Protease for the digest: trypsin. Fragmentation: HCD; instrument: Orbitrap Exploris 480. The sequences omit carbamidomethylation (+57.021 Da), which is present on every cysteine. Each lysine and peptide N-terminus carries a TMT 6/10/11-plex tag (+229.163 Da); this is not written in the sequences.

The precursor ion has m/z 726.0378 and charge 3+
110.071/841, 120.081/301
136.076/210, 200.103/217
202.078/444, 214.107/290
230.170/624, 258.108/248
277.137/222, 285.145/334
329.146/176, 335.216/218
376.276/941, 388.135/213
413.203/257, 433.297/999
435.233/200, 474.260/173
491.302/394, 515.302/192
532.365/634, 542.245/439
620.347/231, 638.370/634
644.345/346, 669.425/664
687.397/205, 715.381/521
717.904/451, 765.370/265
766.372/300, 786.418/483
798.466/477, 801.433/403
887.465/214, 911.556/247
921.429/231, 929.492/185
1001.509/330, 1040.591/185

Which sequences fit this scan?
AVDEAATNVM[Oxidation]QYFDK
Confidence: almost certain, 99%

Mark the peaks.
y1 = 376.276 | y3 = 638.370 | cleaved tag = 230.170 | b5 = 715.381 | b6 = 786.418 | y4 = 801.433 | y2 = 491.302 | b4 = 644.345 | b8 = 1001.509 | imm. F = 120.081 | b7 = 887.465 | imm. Y = 136.076 | b3 = 515.302 | y5 = 929.492

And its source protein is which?
Glutamine synthetase type III (EU348_18090, A0A411DRI2, Chryseobacterium indologenes), residues 191 to 205; it is shared, with other genes numbering 1.